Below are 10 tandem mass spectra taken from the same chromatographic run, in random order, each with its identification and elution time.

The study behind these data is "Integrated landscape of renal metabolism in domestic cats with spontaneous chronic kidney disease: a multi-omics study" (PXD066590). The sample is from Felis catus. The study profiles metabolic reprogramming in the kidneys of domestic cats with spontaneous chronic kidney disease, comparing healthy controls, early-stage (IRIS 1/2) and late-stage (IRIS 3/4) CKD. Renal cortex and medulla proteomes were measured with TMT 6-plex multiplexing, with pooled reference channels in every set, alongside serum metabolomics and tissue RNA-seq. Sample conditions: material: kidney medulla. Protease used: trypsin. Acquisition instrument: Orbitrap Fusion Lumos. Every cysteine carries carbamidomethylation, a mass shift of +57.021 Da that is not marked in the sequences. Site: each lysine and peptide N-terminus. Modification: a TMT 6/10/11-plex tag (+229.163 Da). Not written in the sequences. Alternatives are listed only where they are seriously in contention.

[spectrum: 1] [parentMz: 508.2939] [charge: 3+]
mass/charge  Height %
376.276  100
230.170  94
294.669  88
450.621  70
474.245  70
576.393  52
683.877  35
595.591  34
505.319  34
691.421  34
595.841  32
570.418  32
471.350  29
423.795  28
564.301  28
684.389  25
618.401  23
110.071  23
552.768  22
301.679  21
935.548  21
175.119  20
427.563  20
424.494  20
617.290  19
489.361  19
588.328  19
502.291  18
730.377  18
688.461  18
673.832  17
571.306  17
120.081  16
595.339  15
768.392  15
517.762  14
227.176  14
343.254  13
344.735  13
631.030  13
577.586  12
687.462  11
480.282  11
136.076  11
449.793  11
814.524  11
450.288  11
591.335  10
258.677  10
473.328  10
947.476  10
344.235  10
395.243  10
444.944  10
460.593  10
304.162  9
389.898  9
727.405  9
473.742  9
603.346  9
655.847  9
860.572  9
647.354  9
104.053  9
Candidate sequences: {"RSDIMDSLK": 0.98}
Fragment ions:
ion	m/z
immonium M	104.053
tag ion	230.170
b3^2	294.669
y1	376.276
y2-H2O	471.350
b6^2	474.245
y2	489.361
parent-H2O^3	502.291
b7^2	517.762
b3-NH3	571.306
y3	576.393
b3	588.328
b4-NH3	684.389
y4	691.421
y6	935.548
b6	947.476
RT: 49.0 min

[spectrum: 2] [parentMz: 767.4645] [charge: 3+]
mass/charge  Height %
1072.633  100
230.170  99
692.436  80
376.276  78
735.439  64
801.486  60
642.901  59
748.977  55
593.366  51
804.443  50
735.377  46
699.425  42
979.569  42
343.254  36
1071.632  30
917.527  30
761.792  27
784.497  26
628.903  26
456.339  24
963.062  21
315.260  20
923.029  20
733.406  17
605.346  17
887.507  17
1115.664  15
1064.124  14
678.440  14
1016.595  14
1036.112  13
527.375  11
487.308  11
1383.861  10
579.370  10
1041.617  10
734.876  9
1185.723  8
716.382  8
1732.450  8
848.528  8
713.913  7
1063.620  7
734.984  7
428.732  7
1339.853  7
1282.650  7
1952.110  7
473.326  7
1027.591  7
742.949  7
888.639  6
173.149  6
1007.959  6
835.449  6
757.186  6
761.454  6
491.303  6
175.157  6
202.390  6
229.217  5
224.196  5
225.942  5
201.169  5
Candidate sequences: {"IIAGDKEVVIAQNDK": 0.99}
Fragment ions:
ion	m/z
tag ion	230.170
a1	315.260
b1	343.254
y1	376.276
b2	456.339
internal KE	487.308
y2	491.303
b3	527.375
b7^2	593.366
y3	605.346
b8^2	642.901
b9^2	692.436
b5	699.425
y4-NH3	716.382
y4	733.406
b10^2	748.977
parent-H2O^3	761.454
parent-NH3^3	761.792
b11^2	784.497
y10^2	801.486
y5	804.443
b12^2	848.528
y12^2	887.507
y6	917.527
y13^2	923.029
b14^2	963.062
y14^2	979.569
y7	1016.595
y8	1115.664
b7	1185.723
b9	1383.861
RT: 86.2 min

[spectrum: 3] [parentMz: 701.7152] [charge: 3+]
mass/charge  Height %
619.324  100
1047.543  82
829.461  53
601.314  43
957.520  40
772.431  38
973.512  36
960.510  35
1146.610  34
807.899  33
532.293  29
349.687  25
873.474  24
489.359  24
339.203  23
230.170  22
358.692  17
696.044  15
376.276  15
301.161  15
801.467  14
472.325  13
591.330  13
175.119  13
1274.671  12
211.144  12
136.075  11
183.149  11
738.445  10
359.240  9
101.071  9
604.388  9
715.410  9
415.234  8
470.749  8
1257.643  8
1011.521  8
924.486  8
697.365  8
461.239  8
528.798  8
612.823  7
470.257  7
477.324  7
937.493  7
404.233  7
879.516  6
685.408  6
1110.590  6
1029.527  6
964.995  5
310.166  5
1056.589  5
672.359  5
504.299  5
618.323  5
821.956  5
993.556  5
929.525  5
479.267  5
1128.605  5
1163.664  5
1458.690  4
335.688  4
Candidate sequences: {"SSQSPLQVSSTGNELAIR": 0.99}
Fragment ions:
ion	m/z
immonium Q	101.071
y1	175.119
internal PL-CO	183.149
internal PL	211.144
tag ion	230.170
internal PLQ	339.203
y3	359.240
b2	404.233
y4	472.325
a3	504.299
b3	532.293
a4	591.330
b4-H2O	601.314
b4	619.324
y6	715.410
y7	772.431
a6	801.467
b6	829.461
y8	873.474
a7	929.525
b7	957.520
y9	960.510
y10-H2O	1029.527
y10	1047.543
b8	1056.589
y11-H2O	1128.605
y11	1146.610
y12-NH3	1257.643
y12	1274.671
RT: 81.8 min

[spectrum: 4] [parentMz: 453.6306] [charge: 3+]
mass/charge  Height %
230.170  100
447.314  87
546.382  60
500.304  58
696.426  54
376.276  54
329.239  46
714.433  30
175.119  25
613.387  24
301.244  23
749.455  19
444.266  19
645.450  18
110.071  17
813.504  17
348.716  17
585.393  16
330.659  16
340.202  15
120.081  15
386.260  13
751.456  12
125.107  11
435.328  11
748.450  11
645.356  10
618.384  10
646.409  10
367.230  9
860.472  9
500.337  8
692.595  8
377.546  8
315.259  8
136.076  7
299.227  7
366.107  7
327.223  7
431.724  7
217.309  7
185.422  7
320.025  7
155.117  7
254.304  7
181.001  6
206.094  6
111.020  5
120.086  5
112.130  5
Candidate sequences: {"VGNLTVVAK": 0.99}
Fragment ions:
ion	m/z
tag ion	230.170
a1	301.244
b1	329.239
y1	376.276
b2	386.260
y2	447.314
b3	500.304
y3	546.382
a4	585.393
b4	613.387
y4	645.450
b5-H2O	696.426
b5	714.433
b6	813.504
RT: 76.0 min

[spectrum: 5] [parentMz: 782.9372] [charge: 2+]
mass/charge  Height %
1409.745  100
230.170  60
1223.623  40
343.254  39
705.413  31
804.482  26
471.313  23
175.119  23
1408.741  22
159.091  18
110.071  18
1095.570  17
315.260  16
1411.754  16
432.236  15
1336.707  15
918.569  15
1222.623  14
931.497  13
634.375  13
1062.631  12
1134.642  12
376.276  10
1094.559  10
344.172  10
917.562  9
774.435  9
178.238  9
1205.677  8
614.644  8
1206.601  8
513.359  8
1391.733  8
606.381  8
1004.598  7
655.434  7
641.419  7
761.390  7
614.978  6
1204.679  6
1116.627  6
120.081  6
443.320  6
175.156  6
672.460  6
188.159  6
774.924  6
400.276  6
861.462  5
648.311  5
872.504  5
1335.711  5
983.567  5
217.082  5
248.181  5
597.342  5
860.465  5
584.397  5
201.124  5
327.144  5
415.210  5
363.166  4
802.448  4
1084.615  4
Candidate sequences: {"LQYAVISEAWR": 0.99}
Fragment ions:
ion	m/z
immonium W	159.091
y1	175.119
tag ion	230.170
a1	315.260
b1	343.254
y2-NH3	344.172
internal QYA	363.166
y3-NH3	415.210
y3	432.236
a2	443.320
b2	471.313
a3	606.381
b3	634.375
y5	648.311
b4	705.413
y6	761.390
b5	804.482
y7	860.465
b6	917.562
y8	931.497
b7	1004.598
y9	1094.559
b9	1204.679
b9 13C	1205.677
y10	1222.623
RT: 129.5 min

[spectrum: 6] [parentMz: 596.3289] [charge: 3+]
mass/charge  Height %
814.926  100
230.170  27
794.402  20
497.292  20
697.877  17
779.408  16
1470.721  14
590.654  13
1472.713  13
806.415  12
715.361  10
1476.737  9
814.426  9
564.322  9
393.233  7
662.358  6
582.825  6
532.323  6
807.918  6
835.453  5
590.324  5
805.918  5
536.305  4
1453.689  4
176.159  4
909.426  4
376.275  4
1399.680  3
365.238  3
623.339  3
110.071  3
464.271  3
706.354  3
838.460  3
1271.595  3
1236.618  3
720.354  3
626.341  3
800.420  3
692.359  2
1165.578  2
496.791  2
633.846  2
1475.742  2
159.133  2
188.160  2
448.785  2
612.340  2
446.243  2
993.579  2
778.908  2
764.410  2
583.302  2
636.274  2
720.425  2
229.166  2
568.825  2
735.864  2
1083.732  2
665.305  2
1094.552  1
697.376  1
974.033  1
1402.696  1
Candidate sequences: {"YAGKDGNSCK": 0.99}
Fragment ions:
ion	m/z
tag ion	230.170
a1	365.238
y1	376.275
b1	393.233
b2	464.271
b5^2	497.292
y2	536.305
b7^2	582.825
parent-H2O^3	590.324
parent-NH3^3	590.654
y3	623.339
b8^2	626.341
y7^2	633.846
y8^2	662.358
y9^2	697.877
b9^2	706.354
y4-NH3	720.354
y5	794.402
y6	909.426
b5	993.579
RT: 21.2 min

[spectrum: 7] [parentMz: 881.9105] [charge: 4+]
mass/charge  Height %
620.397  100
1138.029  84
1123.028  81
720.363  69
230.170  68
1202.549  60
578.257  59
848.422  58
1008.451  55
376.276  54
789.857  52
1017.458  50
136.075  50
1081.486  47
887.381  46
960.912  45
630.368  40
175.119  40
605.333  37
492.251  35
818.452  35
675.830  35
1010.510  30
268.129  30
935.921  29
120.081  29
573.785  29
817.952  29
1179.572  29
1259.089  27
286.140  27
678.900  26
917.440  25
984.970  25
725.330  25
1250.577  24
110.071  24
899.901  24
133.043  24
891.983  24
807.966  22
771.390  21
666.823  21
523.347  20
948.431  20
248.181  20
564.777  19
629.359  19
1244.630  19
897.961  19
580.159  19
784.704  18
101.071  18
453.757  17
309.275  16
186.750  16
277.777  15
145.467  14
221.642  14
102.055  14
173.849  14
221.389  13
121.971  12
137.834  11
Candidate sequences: {"MMLDQCLELQLFHRDCEQAENWMAAR": 0.99}
Fragment ions:
ion	m/z
immonium Q	101.071
immonium E	102.055
immonium H	110.071
immonium F	120.081
immonium C(cam)	133.043
y1	175.119
tag ion	230.170
b2	492.251
b3	605.333
b4	720.363
b5	848.422
y14^2	887.381
y8	948.431
y15^2	960.912
b6	1008.451
y16^2	1017.458
y17^2	1081.486
y18^2	1138.029
y19^2	1202.549
b8	1250.577
y20^2	1259.089
RT: 144.7 min

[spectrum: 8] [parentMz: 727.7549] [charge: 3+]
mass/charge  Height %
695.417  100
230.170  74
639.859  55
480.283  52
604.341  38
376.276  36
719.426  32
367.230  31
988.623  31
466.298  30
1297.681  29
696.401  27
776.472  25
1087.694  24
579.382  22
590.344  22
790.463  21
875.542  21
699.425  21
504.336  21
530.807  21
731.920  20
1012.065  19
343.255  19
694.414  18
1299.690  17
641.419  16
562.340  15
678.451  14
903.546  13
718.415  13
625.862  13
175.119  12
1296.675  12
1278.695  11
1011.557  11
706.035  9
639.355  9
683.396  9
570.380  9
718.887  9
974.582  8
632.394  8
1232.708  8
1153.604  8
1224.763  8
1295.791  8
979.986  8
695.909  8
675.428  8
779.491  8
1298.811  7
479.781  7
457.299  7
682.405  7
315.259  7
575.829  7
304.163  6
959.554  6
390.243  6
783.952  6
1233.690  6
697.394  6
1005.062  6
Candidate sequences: {"EKQDTFALASQQK": 0.99}
Fragment ions:
ion	m/z
tag ion	230.170
y1	376.276
b4^2	480.283
y2	504.336
b5^2	530.807
b6^2	604.341
y3	632.394
b7^2	639.859
b8^2	696.401
y4	719.426
b9^2	731.920
y5	790.463
y6	903.546
b4	959.554
y7	974.582
RT: 47.3 min

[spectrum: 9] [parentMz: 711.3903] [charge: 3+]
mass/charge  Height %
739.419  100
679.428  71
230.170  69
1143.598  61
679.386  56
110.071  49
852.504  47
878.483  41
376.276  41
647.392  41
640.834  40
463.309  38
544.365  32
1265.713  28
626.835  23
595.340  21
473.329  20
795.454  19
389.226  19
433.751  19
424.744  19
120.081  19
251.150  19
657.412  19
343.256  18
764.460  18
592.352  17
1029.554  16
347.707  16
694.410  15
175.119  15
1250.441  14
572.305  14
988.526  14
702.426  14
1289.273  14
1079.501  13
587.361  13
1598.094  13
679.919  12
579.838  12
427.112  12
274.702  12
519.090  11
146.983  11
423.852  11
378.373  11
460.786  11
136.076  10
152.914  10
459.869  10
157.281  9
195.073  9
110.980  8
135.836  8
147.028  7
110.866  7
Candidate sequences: {"DHLVTAYNHLFESK": 0.99}
Fragment ions:
ion	m/z
immonium H	110.071
immonium F	120.081
immonium Y	136.076
tag ion	230.170
internal HL	251.150
b4^2	347.707
y1	376.276
b5-H2O^2	389.226
b6-H2O^2	424.744
b6^2	433.751
y2	463.309
b8^2	572.305
y3	592.352
b3	595.340
b9^2	640.834
b4	694.410
y4	739.419
b5	795.454
y5	852.504
b7	1029.554
b8	1143.598
RT: 83.1 min

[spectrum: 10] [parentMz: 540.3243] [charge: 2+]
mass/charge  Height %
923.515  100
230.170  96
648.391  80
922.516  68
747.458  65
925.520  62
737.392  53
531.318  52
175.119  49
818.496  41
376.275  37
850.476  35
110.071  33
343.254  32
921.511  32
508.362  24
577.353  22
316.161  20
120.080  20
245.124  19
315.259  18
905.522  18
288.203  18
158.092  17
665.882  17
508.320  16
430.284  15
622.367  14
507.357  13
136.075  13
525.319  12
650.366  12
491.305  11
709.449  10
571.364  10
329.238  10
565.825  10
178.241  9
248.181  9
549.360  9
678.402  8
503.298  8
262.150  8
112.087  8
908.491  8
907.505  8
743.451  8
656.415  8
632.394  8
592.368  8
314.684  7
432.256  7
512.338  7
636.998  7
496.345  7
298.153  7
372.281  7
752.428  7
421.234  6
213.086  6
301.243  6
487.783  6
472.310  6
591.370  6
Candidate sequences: {"LSFAVASR": 0.99}
Fragment ions:
ion	m/z
immonium R-NH3	112.087
immonium F	120.080
y1-NH3	158.092
y1	175.119
tag ion	230.170
y2-NH3	245.124
y2	262.150
a1	315.259
y3-NH3	316.161
b1	343.254
b2	430.284
y4	432.256
y5	503.298
parent-H2O^2	531.318
a3	549.360
b3	577.353
b4	648.391
y6	650.366
y7	737.392
b5	747.458
b6	818.496
b7	905.522
RT: 67.0 min